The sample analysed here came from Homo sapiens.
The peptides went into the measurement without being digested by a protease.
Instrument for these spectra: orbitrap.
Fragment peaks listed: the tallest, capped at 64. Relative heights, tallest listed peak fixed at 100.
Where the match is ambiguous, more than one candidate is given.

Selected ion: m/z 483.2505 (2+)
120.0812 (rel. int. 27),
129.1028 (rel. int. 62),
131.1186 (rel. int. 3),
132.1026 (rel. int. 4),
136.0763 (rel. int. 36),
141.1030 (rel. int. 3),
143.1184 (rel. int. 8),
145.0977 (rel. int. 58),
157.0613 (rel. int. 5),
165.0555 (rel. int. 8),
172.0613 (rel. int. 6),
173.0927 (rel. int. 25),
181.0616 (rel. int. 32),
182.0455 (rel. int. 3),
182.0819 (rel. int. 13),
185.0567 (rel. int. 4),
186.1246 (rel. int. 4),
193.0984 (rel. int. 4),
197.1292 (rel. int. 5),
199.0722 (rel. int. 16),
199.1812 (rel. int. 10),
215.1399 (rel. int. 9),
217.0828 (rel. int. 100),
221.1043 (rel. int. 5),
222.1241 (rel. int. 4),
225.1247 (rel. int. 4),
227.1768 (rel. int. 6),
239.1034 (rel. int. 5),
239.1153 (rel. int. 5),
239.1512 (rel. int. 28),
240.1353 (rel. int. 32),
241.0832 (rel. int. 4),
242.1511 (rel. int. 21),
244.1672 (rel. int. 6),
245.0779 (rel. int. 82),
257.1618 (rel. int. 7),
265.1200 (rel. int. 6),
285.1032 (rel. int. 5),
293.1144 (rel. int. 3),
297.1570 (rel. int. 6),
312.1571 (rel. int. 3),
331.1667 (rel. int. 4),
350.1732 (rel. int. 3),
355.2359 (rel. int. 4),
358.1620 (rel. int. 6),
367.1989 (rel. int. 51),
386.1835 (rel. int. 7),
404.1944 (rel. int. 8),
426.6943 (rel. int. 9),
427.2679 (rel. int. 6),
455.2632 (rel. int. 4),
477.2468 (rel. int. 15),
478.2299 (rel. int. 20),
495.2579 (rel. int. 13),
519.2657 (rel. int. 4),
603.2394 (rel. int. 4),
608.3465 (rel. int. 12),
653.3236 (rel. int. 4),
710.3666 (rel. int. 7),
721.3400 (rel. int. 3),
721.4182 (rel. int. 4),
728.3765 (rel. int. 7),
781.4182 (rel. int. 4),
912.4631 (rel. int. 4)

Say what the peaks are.
182.0819 -> y1; 239.1034 -> y2; 367.1989 -> y3; 495.2579 -> y4; 608.3465 -> y5; 245.0779 -> b2; 358.1620 -> b3; 350.1732 -> y3-17; 477.2468 -> y4-18; 478.2299 -> y4-17; 217.0828 -> a2; 186.1246 -> KG internal; 199.1812 -> LL-28 internal; 227.1768 -> LL internal; 242.1511 -> LQ internal; 257.1618 -> QK internal; 355.2359 -> LLQ internal; 427.2679 -> LQKG internal; 136.0763 -> immonium Y

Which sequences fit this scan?
DELLQKGY
P(correct): 99%

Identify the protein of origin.
Protein transport protein Sec61 subunit alpha isoform 2 (SEC61A2, Q9H9S3), residues 166 to 173 (shared; other genes: 1).